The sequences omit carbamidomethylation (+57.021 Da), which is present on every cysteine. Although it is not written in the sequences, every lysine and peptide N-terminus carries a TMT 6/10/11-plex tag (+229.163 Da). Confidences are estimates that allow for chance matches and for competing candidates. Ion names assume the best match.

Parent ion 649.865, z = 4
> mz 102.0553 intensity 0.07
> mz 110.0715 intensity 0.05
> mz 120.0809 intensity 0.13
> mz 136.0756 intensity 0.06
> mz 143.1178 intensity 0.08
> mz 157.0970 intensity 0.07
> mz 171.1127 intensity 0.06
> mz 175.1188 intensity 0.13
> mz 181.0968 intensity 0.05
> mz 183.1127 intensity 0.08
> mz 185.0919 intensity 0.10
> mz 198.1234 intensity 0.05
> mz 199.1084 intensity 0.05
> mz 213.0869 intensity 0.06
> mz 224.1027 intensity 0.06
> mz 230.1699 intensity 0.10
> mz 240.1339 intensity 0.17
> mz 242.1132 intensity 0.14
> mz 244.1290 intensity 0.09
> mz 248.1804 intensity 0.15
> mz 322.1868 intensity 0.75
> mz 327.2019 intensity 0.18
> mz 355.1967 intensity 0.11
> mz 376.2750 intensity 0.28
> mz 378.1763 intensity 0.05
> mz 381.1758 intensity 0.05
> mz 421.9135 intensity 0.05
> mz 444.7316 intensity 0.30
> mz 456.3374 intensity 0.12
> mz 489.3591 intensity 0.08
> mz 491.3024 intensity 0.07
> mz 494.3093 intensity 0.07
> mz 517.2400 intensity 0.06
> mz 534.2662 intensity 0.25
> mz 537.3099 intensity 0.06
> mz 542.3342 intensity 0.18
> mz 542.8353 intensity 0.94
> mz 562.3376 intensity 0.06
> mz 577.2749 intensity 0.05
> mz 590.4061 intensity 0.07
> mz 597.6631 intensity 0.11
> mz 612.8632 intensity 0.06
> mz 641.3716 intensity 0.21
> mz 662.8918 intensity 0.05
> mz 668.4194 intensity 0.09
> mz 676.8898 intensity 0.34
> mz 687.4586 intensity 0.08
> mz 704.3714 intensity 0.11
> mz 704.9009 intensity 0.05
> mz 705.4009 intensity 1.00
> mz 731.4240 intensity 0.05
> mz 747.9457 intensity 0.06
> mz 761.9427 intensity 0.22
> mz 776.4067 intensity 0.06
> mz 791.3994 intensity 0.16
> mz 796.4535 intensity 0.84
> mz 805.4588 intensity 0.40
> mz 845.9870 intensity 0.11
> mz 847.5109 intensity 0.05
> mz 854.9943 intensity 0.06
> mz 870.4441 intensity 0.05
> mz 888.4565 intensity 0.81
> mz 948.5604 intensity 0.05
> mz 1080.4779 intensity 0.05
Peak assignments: 175.1188 is y1+ | 322.1868 is y2+ | 534.2662 is y4+ | 704.3714 is y6+ | 791.3994 is y7+ | 888.4565 is y8+ | 444.7316 is y8++ | 562.3376 is b8++ | 612.8632 is b9++ | 641.3716 is b10++ | 676.8898 is b11++ | 705.4009 is b12++ | 761.9427 is b13++ | 805.4588 is b14++ | 854.9943 is b15++ | 517.2400 is y4-NH3+ | 870.4441 is y8-H2O+ | 796.4535 is b14-H2O++ | 845.9870 is b15-H2O++ | 143.1178 is internal GI-CO | 157.0970 is internal PS-CO | 171.1127 is internal GI | 185.0919 is internal PS | 213.0869 is internal PD | 224.1027 is internal PSG-H2O | 242.1132 is internal PSG | 355.1967 is internal PSGI | 102.0553 is Imm-E | 120.0809 is Imm-F | 230.1699 is cleaved tag
Leading candidate: EAERPVVLTGAGISVPSGIPDFR
Probability correct: 99%
Runners-up: none
Modified residues: only the fixed ones
Calculated monoisotopic mass: 2595.4223 Da
Share of listed intensity explained: 65%
Bond coverage: 13 of 22
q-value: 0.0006
Source protein: protein acetyllysine N-acetyltransferase (DQK91_09440, A0A6P1ZI05)
Species: Oceanidesulfovibrio marinus
Neutral mass: 2595.431 Da

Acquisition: The sample was prepared from Oceanidesulfovibrio marinus. The digestion used trypsin. The mass spectrometer used was Q Exactive Plus, with HCD as the fragmentation method.